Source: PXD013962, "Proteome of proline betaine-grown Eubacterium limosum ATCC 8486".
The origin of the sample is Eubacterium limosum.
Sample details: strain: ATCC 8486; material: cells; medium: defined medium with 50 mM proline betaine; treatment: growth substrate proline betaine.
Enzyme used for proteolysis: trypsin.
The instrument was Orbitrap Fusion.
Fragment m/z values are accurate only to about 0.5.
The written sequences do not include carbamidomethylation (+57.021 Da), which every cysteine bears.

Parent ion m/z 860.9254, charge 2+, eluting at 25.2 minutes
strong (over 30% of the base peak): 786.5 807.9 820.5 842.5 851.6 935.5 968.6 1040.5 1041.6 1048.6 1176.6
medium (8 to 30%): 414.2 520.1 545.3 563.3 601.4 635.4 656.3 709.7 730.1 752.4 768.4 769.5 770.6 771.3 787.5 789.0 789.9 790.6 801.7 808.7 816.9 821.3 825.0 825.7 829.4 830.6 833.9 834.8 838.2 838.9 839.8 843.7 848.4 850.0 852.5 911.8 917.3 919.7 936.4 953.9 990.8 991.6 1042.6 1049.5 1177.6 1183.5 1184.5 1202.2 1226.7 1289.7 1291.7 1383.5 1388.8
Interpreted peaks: b(4)-H2O at 414.2, b(5) at 545.3, b(6)-NH3 at 656.3, b(7)-H2O or y(14)^2 at 768.4, b(7)-NH3 at 769.5, b(7) at 786.5, b(7) isotope at 787.5, precursor-H2O^2 at 851.6, y(9) at 935.5, y(9) isotope at 936.4, y(10) at 1048.6, y(10) isotope at 1049.5, y(11) at 1176.6, y(11) isotope at 1177.6, y(12) at 1289.7, y(13) at 1388.8
Hits: {"GQM[+15.9949]VIQLPEDSTTASK": "99%"}
Mods: oxidation on M3
Molecular formula: C71H121N19O28S
Precursor error: +0.8 ppm
Explained intensity: 34%
Bonds covered: 5 of 15
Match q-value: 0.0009
Order taken from the database: G1-M3, P8-K16